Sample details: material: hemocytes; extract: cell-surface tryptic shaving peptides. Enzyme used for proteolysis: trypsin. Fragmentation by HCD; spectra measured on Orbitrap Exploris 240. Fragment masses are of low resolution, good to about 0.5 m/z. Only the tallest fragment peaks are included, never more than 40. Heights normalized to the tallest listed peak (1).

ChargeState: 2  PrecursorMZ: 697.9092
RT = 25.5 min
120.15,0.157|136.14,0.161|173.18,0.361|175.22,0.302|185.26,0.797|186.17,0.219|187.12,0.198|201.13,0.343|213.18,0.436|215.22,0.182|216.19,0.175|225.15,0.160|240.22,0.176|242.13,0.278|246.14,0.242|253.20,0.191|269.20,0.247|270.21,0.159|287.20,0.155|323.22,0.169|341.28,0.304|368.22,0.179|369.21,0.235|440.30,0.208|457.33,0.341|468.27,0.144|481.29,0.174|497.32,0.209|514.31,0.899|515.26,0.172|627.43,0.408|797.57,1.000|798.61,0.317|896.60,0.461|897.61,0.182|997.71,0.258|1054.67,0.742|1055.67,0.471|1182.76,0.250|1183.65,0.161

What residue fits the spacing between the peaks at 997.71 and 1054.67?
That is a gap of 56.96, so it matches glycine (G) (residue mass 57.02).

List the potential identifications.
1. VLQGTVVAIGPGQR, probability 99%

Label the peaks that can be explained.
175.22 = y1, 185.26 = a2, 213.18 = b2, 323.22 = b3-H2O, 341.28 = b3, 440.30 = y4-NH3, 457.33 = y4, 481.29 = b5-H2O, 497.32 = y5-NH3, 514.31 = y5, 515.26 = y5 13C, 627.43 = y6, 797.57 = y8, 798.61 = y8 13C, 896.60 = y9, 897.61 = y9 13C, 997.71 = y10, 1054.67 = y11, 1055.67 = y11 13C, 1182.76 = y12, 1183.65 = y12 13C

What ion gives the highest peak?
At m/z 797.57: y8, corresponding to the last 8 residues (VAIGPGQR), charge 1+.

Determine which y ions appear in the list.
y1, y4, y5, y6, y8, y9, y10, y11 and y12.

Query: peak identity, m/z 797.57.
That peak, m/z 797.57, is y8: the last 8 residues (VAIGPGQR), charge 1+.

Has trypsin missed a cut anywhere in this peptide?
No missed sites.